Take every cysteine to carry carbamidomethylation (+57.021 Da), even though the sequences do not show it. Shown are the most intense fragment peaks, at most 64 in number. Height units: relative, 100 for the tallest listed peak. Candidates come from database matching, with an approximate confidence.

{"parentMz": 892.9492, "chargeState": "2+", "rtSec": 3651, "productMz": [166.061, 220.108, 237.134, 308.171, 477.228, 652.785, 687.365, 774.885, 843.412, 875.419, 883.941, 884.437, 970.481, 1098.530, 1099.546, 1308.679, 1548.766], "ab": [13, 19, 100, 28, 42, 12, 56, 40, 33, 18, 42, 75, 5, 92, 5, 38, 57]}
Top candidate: VHAETFREQPLSNEK
ID confidence: very likely
PTMs: none | Elemental formula: C77H121N23O26 | Mass error: -0.8 ppm | Share of listed intensity explained: 84% | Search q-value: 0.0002 | Taxon: Pseudomonas putida | Observed mass: 1783.884 Da
Explained peaks: 477.228 y4; 687.365 y6; 1548.766 y13; 774.885 y13(2+); 843.412 y14(2+); 237.134 b2; 308.171 b3; 1098.530 b9; 883.941 prec-H2O(2+); 884.437 prec-NH3(2+)

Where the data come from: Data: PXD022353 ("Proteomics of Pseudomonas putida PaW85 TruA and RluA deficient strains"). Taxonomy: Pseudomonas putida KT2440. Sample details: strain: PaW85 (KT2440 isogenic); material: whole cells; genotype: wild type; medium: M9 glucose + casamino acids; time: mid-log phase. The peptides result from digestion with trypsin. The data come from LTQ Orbitrap XL.